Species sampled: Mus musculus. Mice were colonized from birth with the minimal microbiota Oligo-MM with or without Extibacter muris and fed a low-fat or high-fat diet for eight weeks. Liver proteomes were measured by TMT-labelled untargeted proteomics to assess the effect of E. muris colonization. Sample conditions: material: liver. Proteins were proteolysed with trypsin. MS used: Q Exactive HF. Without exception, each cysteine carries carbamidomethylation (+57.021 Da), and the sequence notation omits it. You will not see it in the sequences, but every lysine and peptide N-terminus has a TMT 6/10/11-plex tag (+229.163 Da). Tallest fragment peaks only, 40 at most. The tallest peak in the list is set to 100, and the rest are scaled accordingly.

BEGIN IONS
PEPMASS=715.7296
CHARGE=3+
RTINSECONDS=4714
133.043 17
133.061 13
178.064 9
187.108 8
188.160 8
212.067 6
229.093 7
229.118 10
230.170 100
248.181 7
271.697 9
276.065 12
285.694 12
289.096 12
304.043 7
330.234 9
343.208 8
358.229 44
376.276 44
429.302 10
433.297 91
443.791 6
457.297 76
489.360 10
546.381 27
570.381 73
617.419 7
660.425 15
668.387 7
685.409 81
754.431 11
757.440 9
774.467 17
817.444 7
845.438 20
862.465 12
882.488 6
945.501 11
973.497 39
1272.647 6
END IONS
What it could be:
1. QVIDCQLADVNNLGK (0.99)
PTMs: only the fixed ones; Elemental formula: C86[13C]8H159N23[15N]2O29S; Monoisotopic mass: 2144.1665 Da; Explained intensity: 84%; Cleavages seen: 12 of 14; Protein match: Cytosol aminopeptidase (Lap3, Q9CPY7); Position in protein: 441-455; Measured neutral mass: 2144.167 Da; Stretches of unproven order: L7-D9
Peaks accounted for: 376.276 y1 | 433.297 y2 | 546.381 y3 | 660.425 y4 | 774.467 y5 | 358.229 b1 | 457.297 b2 | 570.381 b3 | 685.409 b4 | 845.438 b5 | 973.497 b6 | 1272.647 b9 | 757.440 y5-NH3 | 668.387 b4-NH3 | 330.234 a1 | 429.302 a2 | 817.444 a5 | 945.501 a6 | 229.093 internal NN | 229.118 internal ID | 276.065 internal DC | 289.096 internal CQ | 133.043 immonium C(cam) | 230.170 whole tag